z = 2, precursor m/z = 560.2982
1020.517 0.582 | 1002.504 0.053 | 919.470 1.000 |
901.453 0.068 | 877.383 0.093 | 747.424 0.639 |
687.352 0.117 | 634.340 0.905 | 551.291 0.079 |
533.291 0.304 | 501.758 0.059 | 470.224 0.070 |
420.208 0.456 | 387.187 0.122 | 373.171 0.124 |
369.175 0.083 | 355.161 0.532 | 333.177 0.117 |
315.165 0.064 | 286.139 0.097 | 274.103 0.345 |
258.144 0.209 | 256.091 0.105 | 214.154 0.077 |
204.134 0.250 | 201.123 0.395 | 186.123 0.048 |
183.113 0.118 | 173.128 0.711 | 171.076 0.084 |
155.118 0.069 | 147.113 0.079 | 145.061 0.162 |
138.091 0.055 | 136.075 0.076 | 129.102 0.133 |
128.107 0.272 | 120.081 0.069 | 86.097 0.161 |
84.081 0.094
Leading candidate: VTD[Carbamidomethyl]LTLSEGK (prob. 0.90)
Modified residues: carbamidomethylation on D3
Formula: C47H82N12O19
Mass error: -0.1 ppm
Explained intensity: 87%
Cleavages seen: 9 of 9
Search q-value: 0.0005
Source protein: Hypothetical lipoprotein (Fjoh_0405, A5FMX3)
Position in protein: 87-96
Observed mass: 1118.582 Da
Fragment matches: 147.113 -> y1+ | 204.134 -> y2+ | 333.177 -> y3+ | 420.208 -> y4+ | 533.291 -> y5+ | 634.340 -> y6+ | 747.424 -> y7+ | 919.470 -> y8+ | 1020.517 -> y9+ | 201.123 -> b2+ | 373.171 -> b3+ | 129.102 -> y1-H2O+ | 186.123 -> y2-H2O+ | 315.165 -> y3-H2O+ | 258.144 -> y5-H2O++ | 901.453 -> y8-H2O+ | 1002.504 -> y9-H2O+ | 501.758 -> y9-H2O++ | 183.113 -> b2-H2O+ | 355.161 -> b3-H2O+ | 173.128 -> a2+ | 551.291 -> precursor-H2O++ | 256.091 -> TD[Carbamidomethyl]-H2O internal | 274.103 -> TD[Carbamidomethyl] internal | 286.139 -> D[Carbamidomethyl]L internal | 369.175 -> TD[Carbamidomethyl]L-H2O internal | 387.187 -> TD[Carbamidomethyl]L internal | 84.081 -> imm(K-NH3) | 86.097 -> imm(L/I)

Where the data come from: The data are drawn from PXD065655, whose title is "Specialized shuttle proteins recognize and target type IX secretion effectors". The biological source of the sample is Flavobacterium johnsoniae. Sample conditions: strain: CJ1827 (streptomycin-resistant derivative of ATCC 17061); material: cell lysate; medium: Casitone Yeast Extract (CYE); extract: anti-GFP co-immunoprecipitation after DSSO cross-linking. Proteins were cut into peptides with trypsin. The peptides were measured on Q Exactive Plus. Processing: isotope clusters collapsed and converted to charge 1; other peaks left as measured.